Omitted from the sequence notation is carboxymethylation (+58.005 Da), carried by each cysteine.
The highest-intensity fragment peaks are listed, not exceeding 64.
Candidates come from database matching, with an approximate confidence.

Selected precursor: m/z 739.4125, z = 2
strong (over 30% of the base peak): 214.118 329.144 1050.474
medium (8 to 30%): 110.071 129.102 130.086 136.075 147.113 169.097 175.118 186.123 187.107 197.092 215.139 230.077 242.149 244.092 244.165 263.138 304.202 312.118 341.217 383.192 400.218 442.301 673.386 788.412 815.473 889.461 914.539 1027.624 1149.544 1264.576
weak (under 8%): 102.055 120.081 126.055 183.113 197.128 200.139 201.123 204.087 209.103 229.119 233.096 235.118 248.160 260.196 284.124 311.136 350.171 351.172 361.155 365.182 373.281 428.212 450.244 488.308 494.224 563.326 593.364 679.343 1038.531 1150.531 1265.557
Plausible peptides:
  TMQVHLTVQVPPK (0.90)
Modified residues: none | Molecular formula: C66H112N18O18S | Theoretical neutral mass: 1476.8123 Da | Share of listed intensity explained: 16% | Bonds covered: 6 of 12 | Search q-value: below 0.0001 | Neutral mass: 1476.810 Da
Ions assigned:
y3: 341.217
y1: 147.113
H immonium: 110.071
y1-H2O: 129.102
y2: 244.165
y1-NH3: 130.086
b9: 1038.531
b2: 233.096
b3: 361.155

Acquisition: The study's record names Callithrix jacchus and Mus musculus. Conditions of this sample: health: normal; time: adult; extract: postsynaptic density fraction. Proteins were digested with trypsin. Fragmentation was carried out by HCD, with Q Exactive HF-X as the instrument.